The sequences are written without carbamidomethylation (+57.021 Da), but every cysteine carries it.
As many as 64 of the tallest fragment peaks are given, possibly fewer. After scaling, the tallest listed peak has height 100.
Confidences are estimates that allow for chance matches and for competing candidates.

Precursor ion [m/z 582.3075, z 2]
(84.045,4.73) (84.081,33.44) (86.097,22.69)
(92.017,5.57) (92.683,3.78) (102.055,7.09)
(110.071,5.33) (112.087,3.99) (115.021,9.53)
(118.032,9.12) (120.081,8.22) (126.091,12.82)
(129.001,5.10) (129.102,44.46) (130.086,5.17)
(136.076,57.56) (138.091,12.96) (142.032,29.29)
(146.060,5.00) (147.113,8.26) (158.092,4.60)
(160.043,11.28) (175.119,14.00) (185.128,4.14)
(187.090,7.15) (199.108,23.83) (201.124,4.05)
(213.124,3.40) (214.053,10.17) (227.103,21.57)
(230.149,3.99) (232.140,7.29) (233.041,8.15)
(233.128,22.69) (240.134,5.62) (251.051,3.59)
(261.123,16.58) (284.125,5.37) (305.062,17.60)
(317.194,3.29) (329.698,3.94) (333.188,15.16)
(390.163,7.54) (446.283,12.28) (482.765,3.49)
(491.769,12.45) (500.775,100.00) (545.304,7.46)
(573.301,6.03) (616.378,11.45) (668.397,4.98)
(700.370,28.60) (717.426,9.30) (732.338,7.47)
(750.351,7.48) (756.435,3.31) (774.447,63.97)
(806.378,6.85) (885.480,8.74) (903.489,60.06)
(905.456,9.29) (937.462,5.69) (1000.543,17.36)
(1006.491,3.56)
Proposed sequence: YPEGTK(ac)LTGR
How sure: very likely
Mods: acetylation on K6; Formula: C51H82N14O17; Monoisotopic mass: 1162.5982 Da; Precursor mass error: +1.9 ppm; Explained intensity: 59%; Measured neutral mass: 1162.600 Da; Order not shown by the fragments: K6-L7
Fragment annotation: 175.119 [y1]; 232.140 [y2]; 333.188 [y3]; 616.378 [y5]; 717.426 [y6]; 774.447 [y7]; 903.489 [y8]; 1000.543 [y9]; 500.775 [y9(2+)]; 261.123 [b2]; 390.163 [b3]; 158.092 [y1-NH3]; 756.435 [y7-H2O]; 885.480 [y8-H2O]; 491.769 [y9-H2O(2+)]; 233.128 [a2]; 573.301 [precursor-H2O(2+)]; 199.108 [int. PE-CO]; 227.103 [int. PE]; 284.125 [int. PEG]; 84.045 [Imm-E-H2O]; 86.097 [Imm-L/I]; 102.055 [Imm-E]; 112.087 [Imm-R-NH3]; 126.091 [Imm-K(ac)-NH3]; 136.076 [Imm-Y]

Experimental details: The sample: method: data-dependent acquisition. The enzyme used for digestion was trypsin. Fragmented using HCD.